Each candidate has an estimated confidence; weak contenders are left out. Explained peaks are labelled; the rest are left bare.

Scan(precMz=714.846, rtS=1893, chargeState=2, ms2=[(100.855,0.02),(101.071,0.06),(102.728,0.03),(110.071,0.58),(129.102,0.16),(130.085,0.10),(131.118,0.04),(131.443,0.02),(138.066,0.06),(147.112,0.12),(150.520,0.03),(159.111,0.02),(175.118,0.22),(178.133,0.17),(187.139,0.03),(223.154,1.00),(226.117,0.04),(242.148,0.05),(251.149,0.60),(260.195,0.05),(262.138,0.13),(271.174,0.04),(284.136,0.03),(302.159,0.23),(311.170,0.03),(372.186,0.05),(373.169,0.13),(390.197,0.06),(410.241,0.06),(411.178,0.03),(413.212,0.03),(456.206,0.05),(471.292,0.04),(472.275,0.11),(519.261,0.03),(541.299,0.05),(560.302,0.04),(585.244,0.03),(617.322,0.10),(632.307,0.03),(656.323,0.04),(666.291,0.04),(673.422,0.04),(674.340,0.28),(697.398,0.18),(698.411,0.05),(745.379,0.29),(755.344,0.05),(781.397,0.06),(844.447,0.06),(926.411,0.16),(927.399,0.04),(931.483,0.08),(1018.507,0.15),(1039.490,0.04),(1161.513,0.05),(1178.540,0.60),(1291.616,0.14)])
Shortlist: unknown

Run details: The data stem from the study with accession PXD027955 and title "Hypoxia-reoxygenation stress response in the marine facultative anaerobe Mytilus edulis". Sampled organism(s): Mytilus edulis. Conditions of this sample: material: digestive gland mitochondria; extract: phosphoprotein enrichment; treatment: hypoxia-reoxygenation (10 min anoxia, 15 min reoxygenation). Enzymatic digestion was performed using trypsin. The instrument used was Q Exactive.